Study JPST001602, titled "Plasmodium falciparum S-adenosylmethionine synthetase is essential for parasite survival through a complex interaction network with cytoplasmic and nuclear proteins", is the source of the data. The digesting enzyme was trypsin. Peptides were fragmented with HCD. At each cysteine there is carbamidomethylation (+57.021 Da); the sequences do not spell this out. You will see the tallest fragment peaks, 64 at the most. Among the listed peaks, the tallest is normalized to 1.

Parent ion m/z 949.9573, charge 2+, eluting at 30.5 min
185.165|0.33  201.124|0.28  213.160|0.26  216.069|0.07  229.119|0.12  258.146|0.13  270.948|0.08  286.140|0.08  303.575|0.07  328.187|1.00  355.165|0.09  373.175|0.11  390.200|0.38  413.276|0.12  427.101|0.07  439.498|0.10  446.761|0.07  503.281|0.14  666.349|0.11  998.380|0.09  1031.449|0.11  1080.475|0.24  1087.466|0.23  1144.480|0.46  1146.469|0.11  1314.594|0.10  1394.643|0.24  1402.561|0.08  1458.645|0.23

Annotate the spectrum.
185.165 -> a2; 201.124 -> LD-CO internal; 213.160 -> b2; 229.119 -> LD internal; 258.146 -> y2-H2O; 286.140 -> DIG internal; 328.187 -> b3; 373.175 -> y3-NH3; 390.200 -> y3; 503.281 -> y4; 666.349 -> y5; 1080.475 -> y10-CH4SO; 1087.466 -> y9; 1144.480 -> y10; 1314.594 -> y12; 1394.643 -> y14-CH4SO; 1458.645 -> y14

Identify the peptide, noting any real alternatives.
VLDIGSGLGGGCM[Oxidation]YINEK
Match confidence: very high

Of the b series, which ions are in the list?
b2 and b3.

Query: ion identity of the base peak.
m/z 328.187 corresponds to b3, i.e. the first 3 residues (VLD), charge 1+.

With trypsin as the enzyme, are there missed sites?
Count: 0.